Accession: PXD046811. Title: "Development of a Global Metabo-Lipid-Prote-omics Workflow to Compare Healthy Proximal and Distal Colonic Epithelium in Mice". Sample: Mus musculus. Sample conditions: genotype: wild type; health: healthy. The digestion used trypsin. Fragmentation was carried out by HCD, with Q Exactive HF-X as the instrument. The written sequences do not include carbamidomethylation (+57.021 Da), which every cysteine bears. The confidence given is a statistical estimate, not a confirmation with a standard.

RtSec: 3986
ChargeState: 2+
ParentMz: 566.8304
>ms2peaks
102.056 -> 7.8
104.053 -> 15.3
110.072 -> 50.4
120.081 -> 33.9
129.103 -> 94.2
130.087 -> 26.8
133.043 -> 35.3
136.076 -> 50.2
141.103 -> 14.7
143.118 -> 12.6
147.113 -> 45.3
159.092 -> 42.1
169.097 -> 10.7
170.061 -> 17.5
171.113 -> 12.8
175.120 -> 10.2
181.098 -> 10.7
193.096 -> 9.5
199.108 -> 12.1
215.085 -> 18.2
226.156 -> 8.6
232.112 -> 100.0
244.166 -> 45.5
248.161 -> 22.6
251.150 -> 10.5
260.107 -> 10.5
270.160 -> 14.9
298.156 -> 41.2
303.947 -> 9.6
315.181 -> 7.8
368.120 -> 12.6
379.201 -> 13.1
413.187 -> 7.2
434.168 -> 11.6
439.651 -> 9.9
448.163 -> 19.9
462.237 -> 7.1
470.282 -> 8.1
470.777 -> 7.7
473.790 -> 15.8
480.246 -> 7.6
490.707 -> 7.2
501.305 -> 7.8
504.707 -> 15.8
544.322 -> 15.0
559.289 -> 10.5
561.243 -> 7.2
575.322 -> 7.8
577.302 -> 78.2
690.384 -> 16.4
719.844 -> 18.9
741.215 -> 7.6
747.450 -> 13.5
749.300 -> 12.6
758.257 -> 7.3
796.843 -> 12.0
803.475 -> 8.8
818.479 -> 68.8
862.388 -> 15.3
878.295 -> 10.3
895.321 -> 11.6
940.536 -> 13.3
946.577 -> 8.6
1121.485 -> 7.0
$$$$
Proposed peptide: WKAGLYGLPK
Est. probability: 0.99
Modifications: none
Matched intensity: 36%
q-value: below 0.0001
Protein match: Fatty acid synthase (Fasn, P19096)
Observed mass: 1131.646 Da
Peak labels:
129.10	y1-H2O
130.09	y1-NH3
136.08	imm(Y)
147.11	y1
159.09	imm(W)
226.16	y2-H2O
244.17	y2
298.16	b2-NH3
315.18	b2
473.79	y9 2+
747.45	y7
818.48	y8
946.58	y9
Probable second peptide in the scan: CVDDHMHLIPTMTK/3 at m/z 566.60, with y2 248.16, b2 260.11, y3 379.20, y4 480.25, y5 577.30, y6 690.38, b6 758.26, y7 803.48, b7 895.32, y8 940.54, b9 1121.49